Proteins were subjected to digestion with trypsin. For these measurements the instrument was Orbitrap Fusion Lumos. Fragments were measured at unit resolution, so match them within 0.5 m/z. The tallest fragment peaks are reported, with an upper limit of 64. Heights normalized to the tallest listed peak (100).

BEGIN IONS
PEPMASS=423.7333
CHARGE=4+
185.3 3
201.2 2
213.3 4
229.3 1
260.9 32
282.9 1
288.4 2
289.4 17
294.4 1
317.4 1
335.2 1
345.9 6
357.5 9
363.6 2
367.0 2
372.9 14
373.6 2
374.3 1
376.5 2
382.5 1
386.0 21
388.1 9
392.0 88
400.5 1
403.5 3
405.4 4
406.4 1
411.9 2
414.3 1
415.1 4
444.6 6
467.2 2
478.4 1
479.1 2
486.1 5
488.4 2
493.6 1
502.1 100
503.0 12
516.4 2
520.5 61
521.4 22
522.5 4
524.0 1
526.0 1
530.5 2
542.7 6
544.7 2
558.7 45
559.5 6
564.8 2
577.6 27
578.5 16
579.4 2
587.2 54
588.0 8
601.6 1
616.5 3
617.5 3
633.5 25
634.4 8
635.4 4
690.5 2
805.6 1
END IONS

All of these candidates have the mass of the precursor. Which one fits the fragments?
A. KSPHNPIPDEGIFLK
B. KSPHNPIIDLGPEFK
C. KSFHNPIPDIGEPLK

B: KSPHNPIIDLGPEFK.

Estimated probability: 0.99
Peaks accounted for:
y4 2+	260.9
y5 2+	289.4
b10 3+	372.9
b7 2+	388.1
b11 3+	392.0
y7 2+	403.5
b9 2+	502.1
y4	520.5
y4 M+1	521.4
b10 2+	558.7
y5 or b11-H2O 2+	577.6
b11 2+	587.2
a6	633.5